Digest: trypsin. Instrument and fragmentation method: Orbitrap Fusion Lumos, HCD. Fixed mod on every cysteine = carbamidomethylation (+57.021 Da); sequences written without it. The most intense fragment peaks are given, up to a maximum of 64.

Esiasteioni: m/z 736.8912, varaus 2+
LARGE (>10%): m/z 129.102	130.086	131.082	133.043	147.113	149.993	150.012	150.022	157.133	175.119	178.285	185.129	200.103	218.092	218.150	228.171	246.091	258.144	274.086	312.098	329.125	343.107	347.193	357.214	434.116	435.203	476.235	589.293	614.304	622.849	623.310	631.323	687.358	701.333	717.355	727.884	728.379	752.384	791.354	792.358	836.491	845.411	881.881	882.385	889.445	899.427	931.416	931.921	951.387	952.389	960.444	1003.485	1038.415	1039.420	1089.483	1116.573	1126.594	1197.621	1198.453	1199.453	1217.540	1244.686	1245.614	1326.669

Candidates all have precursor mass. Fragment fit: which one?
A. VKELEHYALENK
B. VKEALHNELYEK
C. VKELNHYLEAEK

C: VKELNHYLEAEK.

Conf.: 99%
Fragment ions: 129.10 y1-H2O | 130.09 y1-NH3 | 147.11 y1 | 228.17 b2 | 258.14 y2-H2O | 347.19 y3 | 357.21 b3 | 476.24 y4 | 614.30 y10-H2O^2+ | 623.31 y10^2+ | 687.36 y11^2+ | 727.88 parent-H2O^2+ | 728.38 parent-NH3^2+ | 752.38 y6 | 889.45 y7 | 1003.49 y8 | 1116.57 y9 | 1126.59 b9 | 1197.62 b10 | 1245.61 y10 | 1326.67 b11